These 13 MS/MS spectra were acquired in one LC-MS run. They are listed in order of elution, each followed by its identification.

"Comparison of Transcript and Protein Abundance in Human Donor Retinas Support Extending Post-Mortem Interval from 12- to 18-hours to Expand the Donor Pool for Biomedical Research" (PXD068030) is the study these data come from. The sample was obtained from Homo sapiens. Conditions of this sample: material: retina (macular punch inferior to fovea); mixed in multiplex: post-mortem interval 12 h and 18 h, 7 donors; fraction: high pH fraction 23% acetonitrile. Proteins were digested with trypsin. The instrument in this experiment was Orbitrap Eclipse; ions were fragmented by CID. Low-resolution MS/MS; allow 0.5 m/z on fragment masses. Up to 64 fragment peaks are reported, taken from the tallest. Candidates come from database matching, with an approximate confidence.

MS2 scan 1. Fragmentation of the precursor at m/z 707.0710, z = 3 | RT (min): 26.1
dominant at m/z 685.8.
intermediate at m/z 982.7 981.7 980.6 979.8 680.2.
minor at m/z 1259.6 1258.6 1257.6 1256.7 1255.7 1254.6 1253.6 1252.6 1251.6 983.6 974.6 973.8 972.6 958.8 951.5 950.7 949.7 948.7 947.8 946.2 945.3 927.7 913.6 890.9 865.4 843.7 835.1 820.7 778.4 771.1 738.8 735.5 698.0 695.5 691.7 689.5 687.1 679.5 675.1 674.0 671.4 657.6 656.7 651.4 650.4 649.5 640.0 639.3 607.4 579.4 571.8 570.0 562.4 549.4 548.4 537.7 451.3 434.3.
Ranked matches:
- (+304.21)-EK(+304.21)M(+15.99)EAQQAQK(+304.21) (confidence 0.90)
Peaks accounted for: [(451.3, "y1"), (579.4, "y2"), (650.4, "y3"), (778.4, "y4"), (571.8, "b4(2+)"), (607.4, "b5(2+)"), (671.4, "b6(2+)"), (735.5, "b7(2+)"), (771.1, "b8(2+)"), (651.4, "y3 13C")]

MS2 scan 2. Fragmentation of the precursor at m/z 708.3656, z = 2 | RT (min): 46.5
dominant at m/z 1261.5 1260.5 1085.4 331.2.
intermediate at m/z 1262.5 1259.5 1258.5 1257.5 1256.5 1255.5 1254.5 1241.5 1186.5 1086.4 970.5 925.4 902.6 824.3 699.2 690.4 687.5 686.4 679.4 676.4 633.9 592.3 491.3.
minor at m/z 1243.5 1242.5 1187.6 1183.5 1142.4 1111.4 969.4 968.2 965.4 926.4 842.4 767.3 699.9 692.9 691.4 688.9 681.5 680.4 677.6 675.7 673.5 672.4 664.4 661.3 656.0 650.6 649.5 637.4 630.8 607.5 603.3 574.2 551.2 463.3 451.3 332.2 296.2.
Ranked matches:
- (+304.21)-WTSYQDGVR (confidence 0.99)
Peaks accounted for: [(331.2, "y3"), (824.3, "y7"), (925.4, "y8"), (491.3, "b1"), (592.3, "b2"), (679.4, "b3"), (842.4, "b4"), (970.5, "b5"), (1085.4, "b6"), (1142.4, "b7"), (1241.5, "b8"), (661.3, "b3-H2O"), (463.3, "a1"), (699.2, "precursor-H2O(2+)"), (926.4, "y8 13C"), (1086.4, "b6 13C"), (1242.5, "b8 13C")]

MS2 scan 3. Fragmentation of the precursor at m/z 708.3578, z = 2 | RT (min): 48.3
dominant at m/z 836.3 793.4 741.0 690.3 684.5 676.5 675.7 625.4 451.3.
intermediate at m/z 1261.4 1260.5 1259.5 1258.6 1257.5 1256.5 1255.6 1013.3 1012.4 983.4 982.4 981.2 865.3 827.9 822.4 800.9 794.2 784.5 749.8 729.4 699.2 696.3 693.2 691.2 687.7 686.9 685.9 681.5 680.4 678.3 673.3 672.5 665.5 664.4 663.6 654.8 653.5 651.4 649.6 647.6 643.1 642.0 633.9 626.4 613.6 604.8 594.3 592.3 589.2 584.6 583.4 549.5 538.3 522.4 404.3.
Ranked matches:
- (+304.21)-VFAAEC(+57.02)VC(+57.02)R (confidence 0.90)
Peaks accounted for: [(865.3, "y7"), (1012.4, "y8"), (404.3, "b1"), (693.2, "b4"), (822.4, "b5"), (982.4, "b6"), (594.3, "y4 or a3"), (699.2, "precursor-H2O(2+)"), (983.4, "b6 13C"), (1013.3, "y8 13C")]

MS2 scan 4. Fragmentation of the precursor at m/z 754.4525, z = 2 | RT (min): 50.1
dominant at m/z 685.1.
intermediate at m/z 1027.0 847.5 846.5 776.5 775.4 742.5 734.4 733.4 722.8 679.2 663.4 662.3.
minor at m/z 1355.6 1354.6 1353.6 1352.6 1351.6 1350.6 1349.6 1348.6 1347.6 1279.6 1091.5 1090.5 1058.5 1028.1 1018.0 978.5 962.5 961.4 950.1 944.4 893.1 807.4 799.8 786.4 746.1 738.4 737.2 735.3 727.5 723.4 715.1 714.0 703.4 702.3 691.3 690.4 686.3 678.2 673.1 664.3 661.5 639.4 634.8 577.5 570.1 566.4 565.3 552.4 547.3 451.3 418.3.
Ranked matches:
- (+304.21)-IEDIPANK(+304.21) (confidence 0.98)
Peaks accounted for: [(451.3, "y1"), (733.4, "y4"), (846.5, "y5"), (1090.5, "y7"), (418.3, "b1"), (662.3, "b3"), (775.4, "b4")]

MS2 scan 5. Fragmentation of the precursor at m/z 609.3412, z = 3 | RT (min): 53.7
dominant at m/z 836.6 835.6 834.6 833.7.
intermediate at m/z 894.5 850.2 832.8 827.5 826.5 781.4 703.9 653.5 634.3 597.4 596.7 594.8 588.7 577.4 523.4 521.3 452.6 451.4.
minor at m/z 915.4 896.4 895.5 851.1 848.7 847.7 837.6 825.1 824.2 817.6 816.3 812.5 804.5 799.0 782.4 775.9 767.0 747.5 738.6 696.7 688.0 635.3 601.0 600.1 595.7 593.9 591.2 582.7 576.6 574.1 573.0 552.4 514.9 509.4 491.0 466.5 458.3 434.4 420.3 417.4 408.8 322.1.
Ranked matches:
- (+304.21)-ERENVLFLTSGTR (confidence 0.99)
Peaks accounted for: [(420.3, "y4"), (521.3, "y5"), (634.3, "y6"), (781.4, "y7"), (894.5, "y8"), (434.4, "b1"), (523.4, "b6(2+)"), (596.7, "b7(2+)"), (653.5, "b8(2+)"), (703.9, "b9(2+)"), (747.5, "b10(2+)"), (775.9, "b11(2+)"), (826.5, "b12(2+)"), (816.3, "b4-NH3"), (915.4, "b5-NH3"), (635.3, "y6 13C"), (782.4, "y7 13C"), (895.5, "y8 13C")]

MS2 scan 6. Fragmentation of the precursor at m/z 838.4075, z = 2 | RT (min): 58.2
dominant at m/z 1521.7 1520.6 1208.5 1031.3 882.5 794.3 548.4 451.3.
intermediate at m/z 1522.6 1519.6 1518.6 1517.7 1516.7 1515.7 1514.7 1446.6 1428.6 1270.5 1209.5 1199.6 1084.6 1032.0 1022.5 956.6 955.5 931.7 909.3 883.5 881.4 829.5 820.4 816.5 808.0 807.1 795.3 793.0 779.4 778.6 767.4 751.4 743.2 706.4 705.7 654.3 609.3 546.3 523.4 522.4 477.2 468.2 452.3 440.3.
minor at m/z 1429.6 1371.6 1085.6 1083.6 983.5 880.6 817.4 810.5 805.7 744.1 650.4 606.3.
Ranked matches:
- (+304.21)-YWLDTSEAC(+57.02)AR (confidence 0.99)
Peaks accounted for: [(477.2, "y4"), (606.3, "y5"), (794.3, "y7"), (909.3, "y8"), (1022.5, "y9"), (1208.5, "y10"), (468.2, "b1"), (654.3, "b2"), (767.4, "b3"), (882.5, "b4"), (983.5, "b5"), (1199.6, "b7"), (1270.5, "b8"), (440.3, "a1"), (955.5, "a5"), (829.5, "precursor-H2O(2+)"), (795.3, "y7 13C"), (883.5, "b4 13C"), (1209.5, "y10 13C")]

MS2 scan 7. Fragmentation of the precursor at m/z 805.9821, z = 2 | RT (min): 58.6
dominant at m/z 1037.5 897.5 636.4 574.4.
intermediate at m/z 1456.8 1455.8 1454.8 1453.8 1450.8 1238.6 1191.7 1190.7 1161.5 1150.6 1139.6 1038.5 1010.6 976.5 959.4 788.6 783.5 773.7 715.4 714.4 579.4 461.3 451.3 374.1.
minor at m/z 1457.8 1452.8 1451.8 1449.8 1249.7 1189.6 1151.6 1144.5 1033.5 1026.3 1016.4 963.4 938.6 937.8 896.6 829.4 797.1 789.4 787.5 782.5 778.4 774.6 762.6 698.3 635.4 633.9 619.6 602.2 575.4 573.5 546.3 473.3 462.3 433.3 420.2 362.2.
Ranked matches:
- (+304.21)-GVIPPEVGNVAVR (confidence 0.90)
Peaks accounted for: [(714.4, "y7"), (1037.5, "y10"), (1150.6, "y11"), (362.2, "b1"), (461.3, "b2"), (574.4, "b3"), (897.5, "b6"), (433.3, "a2"), (546.3, "a3"), (1139.6, "a9"), (797.1, "precursor-H2O(2+)"), (462.3, "b2 13C"), (575.4, "b3 13C"), (1038.5, "y10 13C"), (1151.6, "y11 13C")]

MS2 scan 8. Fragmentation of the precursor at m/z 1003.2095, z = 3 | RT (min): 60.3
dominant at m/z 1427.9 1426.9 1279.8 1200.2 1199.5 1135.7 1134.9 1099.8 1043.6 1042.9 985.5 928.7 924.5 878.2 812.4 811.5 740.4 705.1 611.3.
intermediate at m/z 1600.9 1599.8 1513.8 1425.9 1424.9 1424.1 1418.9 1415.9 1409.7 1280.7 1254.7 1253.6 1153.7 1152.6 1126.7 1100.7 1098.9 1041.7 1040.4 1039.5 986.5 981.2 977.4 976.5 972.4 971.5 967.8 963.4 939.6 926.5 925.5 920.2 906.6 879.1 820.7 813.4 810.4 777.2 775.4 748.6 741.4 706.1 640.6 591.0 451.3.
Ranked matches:
- (+304.21)-K(+304.21)VNETVESGSDTLDLAEC(+57.02)K(+304.21) (confidence 0.99)
Peaks accounted for: [(451.3, "y1"), (611.3, "y2"), (740.4, "y3"), (811.5, "y4"), (924.5, "y5"), (1039.5, "y6"), (1152.6, "y7"), (1253.6, "y8"), (1599.8, "y12"), (591.0, "b5(2+)"), (1279.8, "b6"), (640.6, "b6(2+)"), (705.1, "b7(2+)"), (777.2, "b9(2+)"), (820.7, "b10(2+)"), (878.2, "b11(2+)"), (928.7, "b12(2+)"), (1042.9, "b14(2+)"), (1134.9, "b16(2+)"), (1199.5, "b17(2+)"), (748.6, "b8(2+) or y11-NH3(2+)"), (741.4, "y3 13C"), (812.4, "y4 13C"), (1040.4, "y6 13C"), (1254.7, "y8 13C"), (1280.7, "b6 13C"), (1600.9, "y12 13C")]

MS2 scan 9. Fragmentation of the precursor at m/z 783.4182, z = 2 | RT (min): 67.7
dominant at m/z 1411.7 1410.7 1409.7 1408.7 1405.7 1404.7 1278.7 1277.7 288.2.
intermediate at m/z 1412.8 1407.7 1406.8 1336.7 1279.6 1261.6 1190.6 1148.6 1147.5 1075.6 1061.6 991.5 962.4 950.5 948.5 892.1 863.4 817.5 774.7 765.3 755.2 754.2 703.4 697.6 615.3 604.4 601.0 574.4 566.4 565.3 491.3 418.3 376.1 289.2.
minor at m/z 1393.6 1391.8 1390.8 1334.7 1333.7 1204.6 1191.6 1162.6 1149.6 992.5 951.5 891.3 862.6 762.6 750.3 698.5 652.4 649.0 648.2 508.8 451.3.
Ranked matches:
- (+304.21)-GEIVNMLEGSGR (confidence 0.90)
Peaks accounted for: [(376.1, "y4"), (863.4, "y8"), (962.4, "y9"), (1075.6, "y10"), (1204.6, "y11"), (491.3, "b2"), (604.4, "b3"), (703.4, "b4"), (817.5, "b5"), (948.5, "b6"), (1061.6, "b7"), (1190.6, "b8"), (1334.7, "b10"), (1391.8, "b11"), (1162.6, "a8"), (774.7, "precursor-H2O(2+)"), (1191.6, "b8 13C")]

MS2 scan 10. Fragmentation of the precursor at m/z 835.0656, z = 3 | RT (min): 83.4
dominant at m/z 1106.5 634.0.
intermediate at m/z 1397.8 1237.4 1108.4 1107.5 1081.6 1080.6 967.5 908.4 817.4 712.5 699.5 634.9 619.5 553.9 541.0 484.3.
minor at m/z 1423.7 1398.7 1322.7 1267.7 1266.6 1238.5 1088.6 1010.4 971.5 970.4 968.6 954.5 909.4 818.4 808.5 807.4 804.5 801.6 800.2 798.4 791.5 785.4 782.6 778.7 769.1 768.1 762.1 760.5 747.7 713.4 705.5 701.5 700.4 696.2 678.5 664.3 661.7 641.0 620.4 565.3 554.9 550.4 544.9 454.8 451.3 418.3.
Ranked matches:
- (+304.21)-EEGLAYIWMPTPDM(+15.99)STEGR (confidence 0.90)
Peaks accounted for: [(696.2, "y6"), (908.4, "y8"), (454.8, "y8(2+)"), (1106.5, "y10"), (553.9, "y10(2+)"), (1237.4, "y11"), (619.5, "y11(2+)"), (1423.7, "y12"), (712.5, "y12(2+)"), (804.5, "b5"), (967.5, "b6"), (484.3, "b6(2+)"), (1080.6, "b7"), (541.0, "b7(2+)"), (1266.6, "b8"), (634.0, "b8(2+)"), (1397.8, "b9"), (699.5, "b9(2+)"), (798.4, "b11(2+)"), (909.4, "y8 13C"), (968.6, "b6 13C"), (1081.6, "b7 13C"), (1107.5, "y10 13C"), (1238.5, "y11 13C"), (1267.7, "b8 13C"), (1398.7, "b9 13C")]

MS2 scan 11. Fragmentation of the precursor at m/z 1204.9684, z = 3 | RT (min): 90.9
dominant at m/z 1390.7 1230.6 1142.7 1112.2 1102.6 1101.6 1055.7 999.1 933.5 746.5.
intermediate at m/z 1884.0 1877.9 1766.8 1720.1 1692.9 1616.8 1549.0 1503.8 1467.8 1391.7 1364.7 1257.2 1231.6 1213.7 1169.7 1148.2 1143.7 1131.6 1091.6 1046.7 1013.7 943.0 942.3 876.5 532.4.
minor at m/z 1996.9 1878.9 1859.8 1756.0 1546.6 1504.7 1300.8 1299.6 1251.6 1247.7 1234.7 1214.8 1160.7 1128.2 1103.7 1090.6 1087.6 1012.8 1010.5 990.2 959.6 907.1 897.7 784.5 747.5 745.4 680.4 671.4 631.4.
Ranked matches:
- (+304.21)-LQAEPGIEAPSGTEAGALLLC(+57.02)EPAGPVYTAGLR (confidence 0.90)
Peaks accounted for: [(680.4, "y6"), (876.5, "y8"), (933.5, "y9"), (1101.6, "y11"), (1230.6, "y12"), (1390.7, "y13"), (1503.8, "y14"), (1616.8, "y15"), (1300.8, "y26(2+)"), (746.5, "b4"), (1013.7, "b7"), (1142.7, "b8"), (1213.7, "b9"), (1756.0, "b15"), (907.1, "b16(2+)"), (1884.0, "b17"), (942.3, "b17(2+)"), (999.1, "b18(2+)"), (1055.7, "b19(2+)"), (1112.2, "b20(2+)"), (1549.0, "b28(2+)"), (1720.1, "b32(2+)"), (990.2, "b18-H2O(2+)"), (1046.7, "b19-H2O(2+)"), (1247.7, "b22-H2O(2+)"), (747.5, "b4 13C"), (1102.6, "y11 13C"), (1143.7, "b8 13C"), (1214.8, "b9 13C"), (1231.6, "y12 13C"), (1391.7, "y13 13C"), (1504.7, "y14 13C")]

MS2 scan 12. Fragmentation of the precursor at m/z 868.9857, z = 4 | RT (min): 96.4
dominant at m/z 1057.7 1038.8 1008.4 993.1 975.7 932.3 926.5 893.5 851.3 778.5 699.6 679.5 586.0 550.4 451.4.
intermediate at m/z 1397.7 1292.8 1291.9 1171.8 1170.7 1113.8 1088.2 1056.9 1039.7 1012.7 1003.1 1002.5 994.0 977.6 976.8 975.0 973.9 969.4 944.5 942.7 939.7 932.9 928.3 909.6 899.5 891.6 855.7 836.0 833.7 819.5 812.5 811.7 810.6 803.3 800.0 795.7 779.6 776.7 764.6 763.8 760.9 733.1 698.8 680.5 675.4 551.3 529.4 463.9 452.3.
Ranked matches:
- (+304.21)-QNQPTAIIQVEDQNTGAIENIIVEVK(+304.21) (confidence 0.99)
Peaks accounted for: [(451.4, "y1"), (550.4, "y2"), (679.5, "y3"), (778.5, "y4"), (891.6, "y5"), (795.7, "y12(2+)"), (1038.8, "y16(2+)"), (1088.2, "y17(2+)"), (675.4, "b3"), (944.5, "b6"), (1057.7, "b7"), (1170.7, "b8"), (586.0, "b8(2+)"), (699.6, "b10(2+)"), (942.7, "b14(2+)"), (993.1, "b15(2+)"), (1113.8, "b18(2+)"), (1291.9, "b21(2+)"), (1012.7, "b16-H2O(2+)"), (529.4, "b2-H2O or b7(2+)"), (1397.7, "b23(2+) or b10"), (452.3, "y1 13C"), (551.3, "y2 13C"), (680.5, "y3 13C"), (779.6, "y4 13C"), (1171.8, "b8 13C")]

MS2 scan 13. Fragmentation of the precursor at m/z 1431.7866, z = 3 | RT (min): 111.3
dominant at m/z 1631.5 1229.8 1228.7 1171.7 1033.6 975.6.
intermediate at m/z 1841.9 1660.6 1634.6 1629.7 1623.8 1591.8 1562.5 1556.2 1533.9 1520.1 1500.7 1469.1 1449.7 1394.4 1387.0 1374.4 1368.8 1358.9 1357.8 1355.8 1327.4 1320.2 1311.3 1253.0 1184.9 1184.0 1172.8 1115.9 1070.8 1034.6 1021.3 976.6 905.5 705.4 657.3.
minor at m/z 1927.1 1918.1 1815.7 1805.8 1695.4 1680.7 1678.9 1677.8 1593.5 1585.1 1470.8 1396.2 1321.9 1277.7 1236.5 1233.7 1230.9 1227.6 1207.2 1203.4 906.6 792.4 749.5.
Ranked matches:
- (+304.21)-ATDLSIQPPSADLEVQAVQVDVELLEGPVPEGAGLK(+304.21) (confidence 0.90)
Peaks accounted for: [(749.5, "y5"), (975.6, "y7"), (1171.7, "y9"), (1228.7, "y10"), (1357.8, "y11"), (1470.8, "y12"), (1927.1, "y16"), (1533.9, "y27(2+)"), (705.4, "b4"), (792.4, "b5"), (905.5, "b6"), (1033.6, "b7"), (1227.6, "b9"), (1500.7, "b12"), (1841.9, "b15"), (1021.3, "b17(2+)"), (1070.8, "b18(2+)"), (1184.0, "b20(2+)"), (1355.8, "b23(2+)"), (1469.1, "b25(2+)"), (1368.8, "b11-NH3"), (976.6, "y7 13C"), (1034.6, "b7 13C"), (1172.8, "y9 13C"), (1229.8, "y10 13C"), (1358.9, "y11 13C")]